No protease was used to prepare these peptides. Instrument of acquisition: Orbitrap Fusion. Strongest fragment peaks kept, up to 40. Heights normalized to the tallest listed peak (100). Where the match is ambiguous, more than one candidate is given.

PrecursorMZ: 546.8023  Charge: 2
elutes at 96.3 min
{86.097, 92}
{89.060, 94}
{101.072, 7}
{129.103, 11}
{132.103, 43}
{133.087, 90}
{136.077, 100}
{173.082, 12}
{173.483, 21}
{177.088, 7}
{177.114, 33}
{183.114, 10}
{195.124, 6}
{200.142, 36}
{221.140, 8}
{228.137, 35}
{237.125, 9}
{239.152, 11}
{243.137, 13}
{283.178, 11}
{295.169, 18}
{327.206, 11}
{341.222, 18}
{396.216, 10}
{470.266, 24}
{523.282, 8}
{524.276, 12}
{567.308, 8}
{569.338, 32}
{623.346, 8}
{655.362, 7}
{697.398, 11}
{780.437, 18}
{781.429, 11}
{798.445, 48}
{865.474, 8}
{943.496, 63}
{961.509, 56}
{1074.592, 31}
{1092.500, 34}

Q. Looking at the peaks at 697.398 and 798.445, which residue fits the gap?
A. Difference 101.047, in line with threonine (T) (residue mass 101.048).

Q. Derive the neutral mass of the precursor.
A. Using (m/z − 1.00728) × 2, the mass is 1091.590 Da.

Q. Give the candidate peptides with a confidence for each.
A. NLLEVQTYI, firm, 99%

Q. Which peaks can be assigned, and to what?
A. 86.097 [L/I immonium] | 101.072 [Q immonium] | 132.103 [y1] | 136.077 [Y immonium] | 200.142 [a2] | 228.137 [b2] | 243.137 [int. LE] | 295.169 [y2] | 341.222 [b3] | 396.216 [y3] | 470.266 [b4] | 524.276 [y4] | 569.338 [b5] | 623.346 [y5] | 697.398 [b6] | 780.437 [b7-H2O] | 798.445 [b7] | 865.474 [y7] | 943.496 [b8-H2O] | 961.509 [b8]